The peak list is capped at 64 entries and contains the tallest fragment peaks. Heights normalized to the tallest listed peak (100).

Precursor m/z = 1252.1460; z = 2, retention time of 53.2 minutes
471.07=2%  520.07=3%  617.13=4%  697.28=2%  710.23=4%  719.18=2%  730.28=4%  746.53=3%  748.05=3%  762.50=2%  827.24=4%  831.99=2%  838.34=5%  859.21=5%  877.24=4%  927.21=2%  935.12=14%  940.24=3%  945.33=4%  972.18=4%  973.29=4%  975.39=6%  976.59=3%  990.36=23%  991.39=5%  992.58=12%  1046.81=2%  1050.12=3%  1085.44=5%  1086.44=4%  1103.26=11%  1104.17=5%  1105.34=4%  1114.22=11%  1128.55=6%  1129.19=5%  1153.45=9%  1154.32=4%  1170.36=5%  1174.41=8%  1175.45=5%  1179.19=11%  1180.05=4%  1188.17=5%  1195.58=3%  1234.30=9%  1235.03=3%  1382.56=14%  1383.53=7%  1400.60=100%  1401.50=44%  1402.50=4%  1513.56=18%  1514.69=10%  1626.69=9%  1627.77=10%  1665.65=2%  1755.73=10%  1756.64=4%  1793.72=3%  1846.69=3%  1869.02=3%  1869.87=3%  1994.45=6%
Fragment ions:
520.07,b5
617.13,b6-18
710.23,y6
730.28,b7-18
748.05,b7
838.34,y7
859.21,b8-18
877.24,b8
935.12,y16^2+
972.18,b9-18
975.39,y8
976.59,y8 isotope
990.36,b9
991.39,b9 isotope
992.58,y17^2+
1050.12,y18^2+
1103.26,b10 or y9
1114.22,y20^2+
1174.41,y10
1175.45,y10 isotope
1179.19,b21^2+
1195.58,y21^2+
1382.56,b13-18 or y12-18
1400.60,y12
1401.50,y12 isotope
1513.56,y13
1514.69,y13 isotope
1626.69,y14
1627.77,y14 isotope
1665.65,b15
1755.73,y15
1756.64,y15 isotope
1793.72,b16
1846.69,b17-18
1869.02,y16
1869.87,y16 isotope
Putative peptide: IYGADDIELLPEAQHKAEVYTK
ID confidence: very high, 99%
Lower-ranked matches: nothing close
Chemical formula: C113H175N27O37 | Share of listed intensity explained: 76% | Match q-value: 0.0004 | Protein match: C-1-tetrahydrofolate synthase, cytoplasmic (MTHFD1, P11586) | Protein positions: 833-854 | Measured neutral mass: 2502.277 Da | Stretches of unproven order: G3-A4, P11-E12, A13-Q14, A17-T21

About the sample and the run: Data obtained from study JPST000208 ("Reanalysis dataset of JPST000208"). Biological source: Homo sapiens. The digesting enzyme was trypsin. The mass spectrometer used for acquisition was LTQ Orbitrap Velos. Fragment masses are of low resolution, good to about 0.5 m/z.